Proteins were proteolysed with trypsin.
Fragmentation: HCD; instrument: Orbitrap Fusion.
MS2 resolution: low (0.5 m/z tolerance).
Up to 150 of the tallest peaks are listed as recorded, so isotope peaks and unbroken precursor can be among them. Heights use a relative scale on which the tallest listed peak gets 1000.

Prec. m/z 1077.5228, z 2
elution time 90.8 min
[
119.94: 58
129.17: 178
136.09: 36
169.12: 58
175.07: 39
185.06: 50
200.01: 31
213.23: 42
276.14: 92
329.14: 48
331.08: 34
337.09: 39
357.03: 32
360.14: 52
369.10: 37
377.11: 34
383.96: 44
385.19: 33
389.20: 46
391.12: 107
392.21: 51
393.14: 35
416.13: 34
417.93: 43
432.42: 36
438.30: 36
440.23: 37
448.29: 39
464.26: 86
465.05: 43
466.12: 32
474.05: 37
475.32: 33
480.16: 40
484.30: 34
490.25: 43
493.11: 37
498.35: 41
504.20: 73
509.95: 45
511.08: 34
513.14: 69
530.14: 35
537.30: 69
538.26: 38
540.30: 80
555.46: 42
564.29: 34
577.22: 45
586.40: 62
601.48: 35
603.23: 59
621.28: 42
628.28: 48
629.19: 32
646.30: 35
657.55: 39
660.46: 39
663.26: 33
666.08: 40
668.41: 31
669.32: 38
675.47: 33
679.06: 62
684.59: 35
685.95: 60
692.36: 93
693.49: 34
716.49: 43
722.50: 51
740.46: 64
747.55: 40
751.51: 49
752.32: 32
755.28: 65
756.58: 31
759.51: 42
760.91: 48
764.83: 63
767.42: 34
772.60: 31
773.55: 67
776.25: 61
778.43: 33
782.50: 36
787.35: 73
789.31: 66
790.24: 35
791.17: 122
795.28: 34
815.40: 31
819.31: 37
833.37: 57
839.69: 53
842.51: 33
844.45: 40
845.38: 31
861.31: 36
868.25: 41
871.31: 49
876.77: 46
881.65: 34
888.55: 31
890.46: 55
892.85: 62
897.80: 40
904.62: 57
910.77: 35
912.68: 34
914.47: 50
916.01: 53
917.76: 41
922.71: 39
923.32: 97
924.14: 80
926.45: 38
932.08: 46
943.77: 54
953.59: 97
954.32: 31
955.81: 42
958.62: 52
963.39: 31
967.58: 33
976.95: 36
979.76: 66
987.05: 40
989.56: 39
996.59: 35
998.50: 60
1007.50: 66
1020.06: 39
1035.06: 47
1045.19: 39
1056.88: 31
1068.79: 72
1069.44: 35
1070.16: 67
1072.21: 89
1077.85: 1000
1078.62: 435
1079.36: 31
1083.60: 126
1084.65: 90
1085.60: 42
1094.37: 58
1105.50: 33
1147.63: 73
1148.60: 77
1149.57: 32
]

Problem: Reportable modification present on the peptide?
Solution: Yes. Modification entry: oxidation on M3, carbamidomethylation on C11 and oxidation on M18.

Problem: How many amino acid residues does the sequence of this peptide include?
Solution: Peptide length = 19 residues.

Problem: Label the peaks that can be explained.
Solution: 175.07 = y1, 213.23 = b2, 360.14 = b3, 464.26 = y4, 603.23 = b5, 692.36 = y6, 693.49 = y6 isotope, 833.37 = b7-H2O, 890.46 = y8, 1007.50 = b9, 1068.79 = precursor-H2O++, 1147.63 = y10

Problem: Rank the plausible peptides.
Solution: VLM(ox)QDFTGVPC(cam)VVDLAAM(ox)R (very strong, 99%)

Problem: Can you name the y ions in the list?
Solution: y1, y4, y6, y8 and y10.

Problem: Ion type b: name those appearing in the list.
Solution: b2, b3, b5 and b9.